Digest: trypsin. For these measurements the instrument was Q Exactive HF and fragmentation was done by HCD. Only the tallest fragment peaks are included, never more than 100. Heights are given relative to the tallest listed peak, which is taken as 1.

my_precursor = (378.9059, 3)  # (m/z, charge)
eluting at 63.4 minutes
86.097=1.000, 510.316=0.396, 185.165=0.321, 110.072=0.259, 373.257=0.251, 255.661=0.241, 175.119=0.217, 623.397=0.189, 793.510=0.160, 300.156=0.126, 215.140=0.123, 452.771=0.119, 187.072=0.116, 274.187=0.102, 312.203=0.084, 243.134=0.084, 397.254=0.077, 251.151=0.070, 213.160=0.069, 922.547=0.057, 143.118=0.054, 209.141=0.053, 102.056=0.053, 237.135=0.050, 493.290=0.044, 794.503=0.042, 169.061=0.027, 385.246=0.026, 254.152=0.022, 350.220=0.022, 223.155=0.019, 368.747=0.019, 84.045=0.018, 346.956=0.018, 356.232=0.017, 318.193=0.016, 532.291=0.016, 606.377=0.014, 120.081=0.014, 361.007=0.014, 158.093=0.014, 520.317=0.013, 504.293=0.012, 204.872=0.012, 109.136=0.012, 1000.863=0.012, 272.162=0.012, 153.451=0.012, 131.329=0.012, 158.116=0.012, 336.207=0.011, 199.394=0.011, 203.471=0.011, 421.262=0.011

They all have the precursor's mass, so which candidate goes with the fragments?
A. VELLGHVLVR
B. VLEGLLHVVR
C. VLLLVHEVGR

(B)

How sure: 99%
Peak identities: imm(E-18) (84.045), imm(L/I) (86.097), imm(E) (102.056), imm(H) (110.072), y_1-17 (158.093), int(EG-18) (169.061), y_1 (175.119), a_2 (185.165), int(EG) (187.072), int(HV-28) (209.141), b_2 (213.160), int(LE-28) (215.140), int(LH-28) (223.155), int(HV) (237.135), int(LE) (243.134), int(LH) (251.151), y_4(2+) (255.661), y_2 (274.187), int(LEG) (300.156), y_5(2+) (312.203), int(LHV) (350.220), y_3-17 (356.232), y_6(2+) (368.747), y_3 (373.257), y_7(2+) (397.254), y_8-18(2+) (452.771), y_4-17 (493.290), y_4 (510.316), y_5-17 (606.377), y_5 (623.397), y_7 (793.510), y_8 (922.547)